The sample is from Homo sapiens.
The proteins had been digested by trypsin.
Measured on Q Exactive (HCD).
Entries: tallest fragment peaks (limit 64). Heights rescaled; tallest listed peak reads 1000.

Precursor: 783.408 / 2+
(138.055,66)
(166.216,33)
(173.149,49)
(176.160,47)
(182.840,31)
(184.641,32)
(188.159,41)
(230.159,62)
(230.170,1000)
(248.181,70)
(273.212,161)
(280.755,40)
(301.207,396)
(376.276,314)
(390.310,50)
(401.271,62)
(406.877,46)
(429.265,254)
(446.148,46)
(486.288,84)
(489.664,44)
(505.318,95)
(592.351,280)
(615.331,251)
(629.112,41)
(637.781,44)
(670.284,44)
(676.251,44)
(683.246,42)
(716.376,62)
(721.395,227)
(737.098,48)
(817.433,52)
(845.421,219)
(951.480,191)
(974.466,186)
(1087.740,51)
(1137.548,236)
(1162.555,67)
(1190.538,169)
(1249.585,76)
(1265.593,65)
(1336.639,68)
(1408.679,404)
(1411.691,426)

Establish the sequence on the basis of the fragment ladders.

The precursor at m/z 783.408, charge 2+, has a neutral mass of 1564.801 Da.

y ladder as read from the C-terminus, with water plus a proton (19.018) as the base:
y1 376.276: +357.258 = K(+229.16)
y2 505.318: +129.042 = E
y3 592.351: +87.033 = S
y4 721.395: +129.044 = E
y6 951.480: +230.085 = possibly E + T (order not shown)
y? 1137.548: +186.068 = possibly W, or A + D, or E + G (order not shown)
From the last y ion up to MH+: 428.26 = possibly A + Q, after taking off the terminal +229.16 (order not shown)

b-ion ladder, read starting at the N-terminus, from a single proton (1.007):
b1 301.207: +300.200 = A with the terminal +229.16
b2 429.265: +128.058 = Q
b3 486.288: +57.023 = G
b4 615.331: +129.043 = E
b5 716.376: +101.045 = T
b6 845.421: +129.045 = E
b7 974.466: +129.045 = E
b9 1190.538: +216.072 = possibly D + T, or E + S (order not shown)
Beyond the last b ion, up to the whole peptide (MH+, less water): 357.26 = K(+229.16)

The match is [TMT6plex]-AQGETEESEK[TMT6plex] (calculated mass 1564.799 Da).

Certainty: 99%
Fragment ions: tag ion (230.170) | a1 (273.212) | b1 (301.207) | y1 (376.276) | a2 (401.271) | b2 (429.265) | b3 (486.288) | y2 (505.318) | y3 (592.351) | b4 (615.331) | b5 (716.376) | y4 (721.395) | b6 (845.421) | y6 (951.480) | b7 (974.466) | y8 (1137.548) | b9 (1190.538)